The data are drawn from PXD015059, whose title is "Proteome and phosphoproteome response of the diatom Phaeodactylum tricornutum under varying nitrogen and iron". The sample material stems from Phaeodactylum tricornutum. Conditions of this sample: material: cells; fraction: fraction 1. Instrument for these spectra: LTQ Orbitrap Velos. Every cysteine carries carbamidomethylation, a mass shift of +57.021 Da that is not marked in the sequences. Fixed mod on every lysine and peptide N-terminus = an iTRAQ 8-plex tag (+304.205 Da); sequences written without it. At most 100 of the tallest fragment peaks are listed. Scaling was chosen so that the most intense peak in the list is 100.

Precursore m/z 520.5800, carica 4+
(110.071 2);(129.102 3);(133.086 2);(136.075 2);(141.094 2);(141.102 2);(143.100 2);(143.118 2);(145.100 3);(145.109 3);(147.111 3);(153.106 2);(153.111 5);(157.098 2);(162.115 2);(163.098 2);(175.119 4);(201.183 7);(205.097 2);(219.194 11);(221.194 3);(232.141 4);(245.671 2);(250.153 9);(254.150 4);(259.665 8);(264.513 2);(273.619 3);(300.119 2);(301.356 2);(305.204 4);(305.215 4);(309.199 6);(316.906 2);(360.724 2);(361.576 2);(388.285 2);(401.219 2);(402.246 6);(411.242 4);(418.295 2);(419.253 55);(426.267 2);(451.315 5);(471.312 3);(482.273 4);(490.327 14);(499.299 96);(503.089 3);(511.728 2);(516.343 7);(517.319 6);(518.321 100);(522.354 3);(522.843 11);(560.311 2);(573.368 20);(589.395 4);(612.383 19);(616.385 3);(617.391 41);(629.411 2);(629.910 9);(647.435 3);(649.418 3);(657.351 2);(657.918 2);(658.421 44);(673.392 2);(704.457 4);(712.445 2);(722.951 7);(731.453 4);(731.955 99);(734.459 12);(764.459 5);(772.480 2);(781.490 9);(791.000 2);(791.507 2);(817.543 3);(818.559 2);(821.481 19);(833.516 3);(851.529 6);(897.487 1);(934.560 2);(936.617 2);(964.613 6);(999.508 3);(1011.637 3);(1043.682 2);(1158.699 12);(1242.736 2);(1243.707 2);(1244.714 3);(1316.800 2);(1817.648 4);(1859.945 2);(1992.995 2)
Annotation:
| m/z | ion |
|---|---|
| 175.119 | y_1 |
| 205.097 | int FG |
| 232.141 | y_2 |
| 250.153 | y_5^2 |
| 305.215 | intact tag |
| 402.246 | y_4 |
| 419.253 | b_1 |
| 482.273 | y_5-NH3 |
| 490.327 | a_2 |
| 499.299 | y_5 |
| 518.321 | b_2 |
| 522.843 | y_7^2 |
| 573.368 | y_8^2 |
| 589.395 | a_3 |
| 612.383 | y_6 |
| 617.391 | b_3 |
| 629.910 | y_9^2 |
| 647.435 | int LTK |
| 649.418 | y_10-H2O^2 |
| 658.421 | y_10^2 |
| 704.457 | int GLTK |
| 722.951 | y_11-H2O^2 |
| 731.955 | y_11^2 |
| 734.459 | b_8^2 |
| 764.459 | b_4 |
| 772.480 | y_12-H2O^2 |
| 781.490 | y_12^2 |
| 791.000 | b_9^2 |
| 791.507 | b_9^2 13C |
| 821.481 | b_5 |
| 934.560 | b_6 |
Best hit: NVVFGLTKIPGIGR
Assignment confidence: 0.99
Modifications: only the fixed ones
Error: +4.0 ppm
Bonds covered: 12 of 13
Neutral mass: 2078.291 Da
Order not fixed by the main ion series: G11-I12